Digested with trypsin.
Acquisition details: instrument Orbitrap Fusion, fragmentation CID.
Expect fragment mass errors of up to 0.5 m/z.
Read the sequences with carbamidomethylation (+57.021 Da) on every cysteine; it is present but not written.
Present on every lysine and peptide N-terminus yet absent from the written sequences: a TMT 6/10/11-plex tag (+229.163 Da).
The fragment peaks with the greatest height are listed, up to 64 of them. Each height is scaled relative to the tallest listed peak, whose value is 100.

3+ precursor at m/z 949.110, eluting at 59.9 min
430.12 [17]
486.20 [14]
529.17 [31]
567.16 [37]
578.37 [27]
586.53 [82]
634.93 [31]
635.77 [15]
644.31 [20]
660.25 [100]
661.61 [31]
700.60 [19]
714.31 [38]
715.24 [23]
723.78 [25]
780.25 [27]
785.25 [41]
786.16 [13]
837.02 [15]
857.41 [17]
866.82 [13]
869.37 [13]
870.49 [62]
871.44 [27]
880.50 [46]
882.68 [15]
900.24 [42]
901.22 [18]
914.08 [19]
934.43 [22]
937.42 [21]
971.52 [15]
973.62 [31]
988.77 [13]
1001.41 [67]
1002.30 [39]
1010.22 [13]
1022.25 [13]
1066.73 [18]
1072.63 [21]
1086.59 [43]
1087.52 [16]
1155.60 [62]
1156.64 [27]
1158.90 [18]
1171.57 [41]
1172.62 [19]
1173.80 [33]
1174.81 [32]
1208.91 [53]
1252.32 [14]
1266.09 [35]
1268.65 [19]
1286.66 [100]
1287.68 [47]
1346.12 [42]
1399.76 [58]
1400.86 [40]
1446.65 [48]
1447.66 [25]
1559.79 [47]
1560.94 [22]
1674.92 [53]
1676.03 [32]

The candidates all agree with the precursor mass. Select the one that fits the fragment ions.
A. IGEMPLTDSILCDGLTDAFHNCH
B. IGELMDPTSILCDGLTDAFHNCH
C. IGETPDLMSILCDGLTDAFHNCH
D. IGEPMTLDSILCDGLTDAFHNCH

(A)
b and y ions with a match: 30 for A, 25 for B, 26 for C and 27 for D.

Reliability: near certain, 99%
Peak assignments: {"y3+ +NCH": 430.12, "y4+ +H": 567.16, "y5+ +F": 714.31, "y6+ +A": 785.25, "y7+ +D": 900.24, "y8+ +T": 1001.41, "y10+ +GL": 1171.57, "y10++": 586.53, "y12+ +CD": 1446.65, "y12++": 723.78, "y14++ +IL": 837.02, "y15++ +S": 880.50, "y17++ +TD": 988.77, "y20++ +MPL": 1158.90, "y22++ +GE": 1252.32, "b3+ +IGE": 529.17, "b4+ +M": 660.25, "b6+ +PL": 870.49, "b7+ +T": 971.52, "b8+ +D": 1086.59, "b9+ +S": 1173.80, "b11+ +IL": 1399.76, "b11++": 700.60, "b13+ +CD": 1674.92, "b14++ +G": 866.82, "b16++ +LT": 973.62, "b18++ +DA": 1066.73, "b20++ +FH": 1208.91, "b21++ +N": 1266.09, "b22++ +C": 1346.12, "b9-H2O+": 1155.60, "b10-H2O+": 1268.65, "b14-H2O++": 857.41, "b15-H2O++": 914.08, "b17-H2O++": 1022.25, "y13++ or b12++": 780.25, "b10+ or y11+": 1286.66, "b12+ or y13+": 1559.79, "y6+ isotope": 786.16, "b6+ isotope": 871.44, "y7+ isotope": 901.22, "y8+ isotope": 1002.30, "b8+ isotope": 1087.52, "b9-H2O+ isotope": 1156.64, "y10+ isotope": 1172.62, "b11+ isotope": 1400.86, "y12+ isotope": 1447.66, "b13+ isotope": 1676.03}